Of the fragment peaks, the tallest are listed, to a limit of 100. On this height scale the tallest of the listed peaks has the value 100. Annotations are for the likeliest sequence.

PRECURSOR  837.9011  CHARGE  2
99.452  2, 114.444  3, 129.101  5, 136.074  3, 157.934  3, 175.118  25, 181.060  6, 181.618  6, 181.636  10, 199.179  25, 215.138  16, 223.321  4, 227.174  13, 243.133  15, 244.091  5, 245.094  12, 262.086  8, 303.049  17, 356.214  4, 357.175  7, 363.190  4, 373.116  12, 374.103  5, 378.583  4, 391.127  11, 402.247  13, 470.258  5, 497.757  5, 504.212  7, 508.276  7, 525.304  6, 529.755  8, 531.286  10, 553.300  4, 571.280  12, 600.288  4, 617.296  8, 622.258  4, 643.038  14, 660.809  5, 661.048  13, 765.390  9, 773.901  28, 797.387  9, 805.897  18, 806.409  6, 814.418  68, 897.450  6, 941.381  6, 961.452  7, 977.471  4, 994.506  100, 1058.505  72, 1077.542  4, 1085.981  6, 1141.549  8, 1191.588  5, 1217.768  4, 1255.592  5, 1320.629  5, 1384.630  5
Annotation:
y1	175.118
y3	402.247
y4	531.286
y6	814.418
y7	961.452
y8	1058.505
y8(2+)	529.755
b2	227.174
b3	356.214
b4	470.258
b5	617.296
y6-NH3	797.387
y7-CH4SO	897.450
y8-CH4SO	994.506
y8-CH4SO(2+)	497.757
y9-CH4SO	1141.549
y11-CH4SO	1384.630
b5-CH4SO	553.300
a2	199.179
parent-CH4SO(2+)	805.897
int LEN	357.175
int ENM(+15.99)-H2O	373.116
int ENM(+15.99)	391.127
int LENM(+15.99)	504.212
Peptide candidates:
1. LLENM(+15.99)PM(+15.99)PWEQVR [99%]
Calculated monoisotopic mass: 1673.7905 Da
Mass error: -1.7 ppm
Matched intensity: 62%
Backbone bonds with an ion: 9 of 12
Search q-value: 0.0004
Neutral mass: 1673.788 Da

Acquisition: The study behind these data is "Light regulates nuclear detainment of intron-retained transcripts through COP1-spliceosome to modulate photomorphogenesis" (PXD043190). Taxon: Arabidopsis thaliana. Experimental condition: genotype: DCS3 overexpression (HA tag); treatment: immunoprecipitation bait DCS3 (HA tag). Proteolytic enzyme: trypsin. The peptide ions were fragmented by HCD; the mass spectrometer was Orbitrap Fusion.